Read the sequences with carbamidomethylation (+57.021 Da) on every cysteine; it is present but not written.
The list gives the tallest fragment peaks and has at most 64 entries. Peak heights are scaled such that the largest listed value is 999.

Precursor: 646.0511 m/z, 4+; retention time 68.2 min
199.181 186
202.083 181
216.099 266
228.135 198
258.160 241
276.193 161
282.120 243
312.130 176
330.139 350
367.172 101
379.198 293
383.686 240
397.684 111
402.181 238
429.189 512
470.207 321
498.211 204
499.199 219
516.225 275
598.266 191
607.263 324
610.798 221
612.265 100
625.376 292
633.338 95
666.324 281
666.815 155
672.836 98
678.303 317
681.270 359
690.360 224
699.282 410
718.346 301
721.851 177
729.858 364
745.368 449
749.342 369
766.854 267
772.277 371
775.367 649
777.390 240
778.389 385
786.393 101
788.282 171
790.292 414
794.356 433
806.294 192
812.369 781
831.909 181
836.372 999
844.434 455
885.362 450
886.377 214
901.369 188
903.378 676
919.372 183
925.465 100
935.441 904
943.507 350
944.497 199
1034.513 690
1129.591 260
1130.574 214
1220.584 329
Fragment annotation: y3+ (470.21) | y4+ (607.26) | y5+ (678.30) | y6+ (749.34) | y7+ (836.37) | y8+ (935.44) | y9+ (1034.51) | y10+ (1220.58) | y10++ (610.80) | b3+ (282.12) | b4+ (429.19) | b8+ (790.29) | b9+ (903.38) | b8-H2O+ (772.28) | b9-H2O+ (885.36) | internal GGS (202.08) | internal SAAH (367.17)
Match: GSHFCGGSLISEQWVVSAAHCYK via the M+1 peak
How sure: 90%
Could also be: none in contention
Mods: only the fixed ones
Elemental formula: C113H166N32O34S2
Calculated mass: 2579.1686 Da
Backbone bonds with an ion: 12 of 22
From protein: Trypsin-3 (PRSS3, P35030)
Stretches of unproven order: G1-H3, C5-S8, I10-Q13, C21-K23

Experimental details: The sample under study is from Homo sapiens. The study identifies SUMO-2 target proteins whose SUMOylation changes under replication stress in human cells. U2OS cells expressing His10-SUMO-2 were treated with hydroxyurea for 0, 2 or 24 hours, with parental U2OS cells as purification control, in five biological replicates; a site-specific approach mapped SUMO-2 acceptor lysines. How were the ions fragmented? By HCD.